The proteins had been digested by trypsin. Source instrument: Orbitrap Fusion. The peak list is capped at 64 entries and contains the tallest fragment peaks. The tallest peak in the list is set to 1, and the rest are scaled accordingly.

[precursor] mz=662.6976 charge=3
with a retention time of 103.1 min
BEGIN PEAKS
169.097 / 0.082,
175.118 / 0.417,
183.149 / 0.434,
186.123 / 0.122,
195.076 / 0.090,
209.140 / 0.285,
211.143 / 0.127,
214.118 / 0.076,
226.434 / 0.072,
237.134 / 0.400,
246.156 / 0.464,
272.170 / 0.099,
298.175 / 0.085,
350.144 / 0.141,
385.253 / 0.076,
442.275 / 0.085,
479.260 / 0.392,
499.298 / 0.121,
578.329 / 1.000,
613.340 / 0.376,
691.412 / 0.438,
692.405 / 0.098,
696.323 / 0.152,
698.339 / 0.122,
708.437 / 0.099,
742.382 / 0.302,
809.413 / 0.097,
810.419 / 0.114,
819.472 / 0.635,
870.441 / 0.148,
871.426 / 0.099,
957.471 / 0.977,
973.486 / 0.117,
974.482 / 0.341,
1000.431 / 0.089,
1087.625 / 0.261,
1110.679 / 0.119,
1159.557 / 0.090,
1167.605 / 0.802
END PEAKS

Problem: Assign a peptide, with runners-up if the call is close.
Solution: HVLEVLQPLSQENGGPLR
Estimated confidence: firm, 99%
Could also be: none

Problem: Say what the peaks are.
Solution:
578.329 b5
957.471 y9
1167.605 y11
819.472 b7
691.412 b6
183.149 int(PL-28)
175.118 y1
237.134 b2
479.260 b4
613.340 y6
742.382 y7
209.140 a2
870.441 y8
211.143 int(PL)
499.298 y5
810.419 y15-17(2+)
442.275 y4
298.175 int(PLS)
385.253 y3

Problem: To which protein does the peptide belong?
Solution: Peptidase M20 dimerisation domain-containing protein (CHLRE_02g105500v5, A8I459), residues 44 to 61.

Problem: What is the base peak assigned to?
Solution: Identity of m/z 578.329: b5 - the first 5 residues (HVLEV), charge 1+.

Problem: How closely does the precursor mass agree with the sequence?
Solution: Since the calculated m/z is 662.6971, the error works out to +0.8 ppm.